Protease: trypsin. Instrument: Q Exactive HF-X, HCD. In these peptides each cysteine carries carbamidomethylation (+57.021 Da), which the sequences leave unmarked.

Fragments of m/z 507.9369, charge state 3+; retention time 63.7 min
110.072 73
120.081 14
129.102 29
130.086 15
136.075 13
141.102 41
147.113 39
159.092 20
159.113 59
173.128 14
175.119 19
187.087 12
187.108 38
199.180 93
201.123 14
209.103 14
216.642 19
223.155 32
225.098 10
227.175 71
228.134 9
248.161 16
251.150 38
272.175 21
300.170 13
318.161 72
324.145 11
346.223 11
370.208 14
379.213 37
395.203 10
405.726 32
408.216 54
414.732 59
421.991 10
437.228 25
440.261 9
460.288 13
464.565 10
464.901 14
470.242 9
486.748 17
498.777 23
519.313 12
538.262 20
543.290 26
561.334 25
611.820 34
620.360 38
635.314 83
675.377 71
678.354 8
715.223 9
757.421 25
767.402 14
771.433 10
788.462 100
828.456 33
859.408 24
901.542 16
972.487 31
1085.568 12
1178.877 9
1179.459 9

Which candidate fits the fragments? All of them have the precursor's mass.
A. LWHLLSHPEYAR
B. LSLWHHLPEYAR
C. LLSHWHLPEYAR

Answer: A, LWHLLSHPEYAR. b and y ion matches: 12 for A, 5 for B and 5 for C.

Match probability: 99%
Fragment matches: y5+ 635.314; immonium H 110.072; y5++ 318.161; y10+++ 408.216; y10++ 611.820; y8+ 972.487; y9++ 543.290; b3+ 437.228; y7+ 859.408; a2+ 272.175; y4+ 538.262; immonium W 159.092; y1+ 175.119; y8++ 486.748; immonium Y 136.075; b2+ 300.170; y9+ 1085.568; y11+++ 470.242
Another precursor seems to contribute: ILLNTATLR, charge 2, m/z 507.82; its peaks: b2+ 227.175; y4+ 460.288; y5+ 561.334; y6+ 675.377; y7+ 788.462; y8+ 901.542